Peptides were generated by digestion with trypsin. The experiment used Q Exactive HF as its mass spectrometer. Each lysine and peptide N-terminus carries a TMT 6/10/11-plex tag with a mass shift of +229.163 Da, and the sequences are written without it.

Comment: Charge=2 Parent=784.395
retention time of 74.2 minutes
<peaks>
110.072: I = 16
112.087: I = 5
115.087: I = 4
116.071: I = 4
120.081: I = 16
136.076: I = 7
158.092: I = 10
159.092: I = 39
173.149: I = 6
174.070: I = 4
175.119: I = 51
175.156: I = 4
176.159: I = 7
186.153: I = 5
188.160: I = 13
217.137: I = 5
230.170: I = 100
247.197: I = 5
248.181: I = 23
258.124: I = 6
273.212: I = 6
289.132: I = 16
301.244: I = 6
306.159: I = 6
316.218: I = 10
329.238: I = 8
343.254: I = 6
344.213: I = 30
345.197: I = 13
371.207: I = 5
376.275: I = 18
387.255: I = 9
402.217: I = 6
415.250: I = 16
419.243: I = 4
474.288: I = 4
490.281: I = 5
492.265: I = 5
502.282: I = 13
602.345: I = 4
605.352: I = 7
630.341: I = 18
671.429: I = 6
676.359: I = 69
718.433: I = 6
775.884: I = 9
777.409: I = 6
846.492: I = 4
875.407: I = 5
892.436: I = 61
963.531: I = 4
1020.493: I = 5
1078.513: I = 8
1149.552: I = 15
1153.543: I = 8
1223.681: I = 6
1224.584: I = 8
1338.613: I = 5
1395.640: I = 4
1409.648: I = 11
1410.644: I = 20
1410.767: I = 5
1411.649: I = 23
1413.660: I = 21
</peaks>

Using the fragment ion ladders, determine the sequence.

The uncharged mass of the precursor at m/z 784.395 (2+) is 1566.775 Da.

y-ion series, C-terminus onward, starting at 19.018 (water plus a proton):
y1 175.119: +156.101 = R
y2 306.159: +131.040 = M
y3 419.243: +113.084 = L/I
y4 490.281: +71.038 = A
y5 676.359: +186.078 = W
y? 1153.543: +477.184 = a stretch of undetermined residues
y? 1224.584: +71.041 = A
Subtract the last y ion from the whole peptide (MH+): 343.20 = N with the terminal +229.16

b ions read from the N-terminal end; the starting point is a proton (1.007):
b1 344.213: +343.206 = N with the terminal +229.16
b2 415.250: +71.037 = A
b3 502.282: +87.032 = S
b4 630.341: +128.059 = Q
b5 777.409: +147.068 = F
b6 892.436: +115.027 = D
b7 1078.513: +186.077 = W
b8 1149.552: +71.039 = A
Mass difference, last b ion to MH+ minus H2O: 400.22 = a stretch of undetermined residues

The matched sequence, NASQFDWALMR, has a theoretical mass of 1566.782 Da. The steps do not tell L from I, so the letters chosen there are not shown by the ladders.

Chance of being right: 99%
Peaks accounted for:
mz,ion
175.119,y1
306.159,y2
419.243,y3
490.281,y4
676.359,y5
1153.543,y9
1224.584,y10
344.213,b1
415.250,b2
502.282,b3
630.341,b4
777.409,b5
892.436,b6
1078.513,b7
1149.552,b8
158.092,y1-NH3
289.132,y2-NH3
402.217,y3-NH3
875.407,b6-NH3
316.218,a1
387.255,a2
474.288,a3
602.345,a4
775.884,precursor-NH3 2+
258.124,int WA
371.207,int WAL
112.087,imm. R-NH3
120.081,imm. F
159.092,imm. W
230.170,intact tag